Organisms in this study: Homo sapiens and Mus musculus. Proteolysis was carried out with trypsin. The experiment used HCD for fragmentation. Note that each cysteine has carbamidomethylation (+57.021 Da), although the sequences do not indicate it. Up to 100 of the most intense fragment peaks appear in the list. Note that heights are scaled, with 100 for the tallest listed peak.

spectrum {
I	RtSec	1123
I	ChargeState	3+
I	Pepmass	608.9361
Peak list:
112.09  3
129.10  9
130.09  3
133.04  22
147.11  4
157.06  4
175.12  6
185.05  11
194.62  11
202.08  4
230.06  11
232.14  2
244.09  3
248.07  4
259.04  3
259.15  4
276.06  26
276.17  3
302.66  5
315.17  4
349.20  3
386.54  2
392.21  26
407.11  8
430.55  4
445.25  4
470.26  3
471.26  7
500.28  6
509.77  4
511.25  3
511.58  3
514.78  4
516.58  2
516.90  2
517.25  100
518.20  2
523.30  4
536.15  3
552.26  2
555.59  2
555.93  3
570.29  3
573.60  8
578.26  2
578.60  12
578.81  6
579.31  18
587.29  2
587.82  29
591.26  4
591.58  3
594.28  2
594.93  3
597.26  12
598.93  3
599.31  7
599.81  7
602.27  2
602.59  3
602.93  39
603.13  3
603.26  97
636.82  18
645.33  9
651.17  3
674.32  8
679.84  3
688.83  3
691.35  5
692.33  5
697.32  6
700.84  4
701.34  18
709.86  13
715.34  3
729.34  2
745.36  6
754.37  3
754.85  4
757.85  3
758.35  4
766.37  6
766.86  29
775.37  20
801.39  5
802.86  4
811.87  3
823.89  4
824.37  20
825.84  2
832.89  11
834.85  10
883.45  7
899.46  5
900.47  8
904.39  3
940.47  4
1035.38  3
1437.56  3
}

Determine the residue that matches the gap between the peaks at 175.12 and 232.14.
Delta = 57.02; match: glycine (G) (residue mass 57.02).

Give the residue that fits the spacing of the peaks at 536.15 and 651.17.
The interval measures 115.02 and matches aspartate (D), residue mass 115.03.

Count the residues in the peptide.
The peptide is 15 residues long.

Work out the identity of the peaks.
112.09 (imm(R-NH3)), 133.04 (a1), 175.12 (y1), 194.62 (y3 2+), 232.14 (y2), 248.07 (a2), 259.15 (y4 2+), 276.06 (b2), 302.66 (y5 2+), 407.11 (b3), 445.25 (y8 2+), 514.78 (y9-NH3 2+), 517.25 (y13 3+), 518.20 (b8 2+), 523.30 (y9 2+), 536.15 (b4), 555.59 (y14 3+), 555.93 (y14 3+ M+1), 578.81 (y10-H2O 2+), 579.31 (y10-NH3 2+), 587.29 (y5-NH3), 587.82 (y10 2+), 602.93 (prec-H2O 3+), 603.26 (prec-NH3 3+), 636.82 (y11-NH3 2+), 645.33 (y11 2+), 651.17 (b5), 674.32 (y6-NH3), 691.35 (y6), 700.84 (y12-H2O 2+), 701.34 (y12-NH3 2+), 709.86 (y12 2+), 766.37 (y13-H2O 2+), 766.86 (y13-NH3 2+), 775.37 (y13 2+), 823.89 (y14-H2O 2+), 824.37 (y14-NH3 2+), 825.84 (b14 2+), 832.89 (y14 2+), 1035.38 (b8), 1437.56 (b12)

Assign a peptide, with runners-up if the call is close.
CDMEDERVVSSERGR [secure]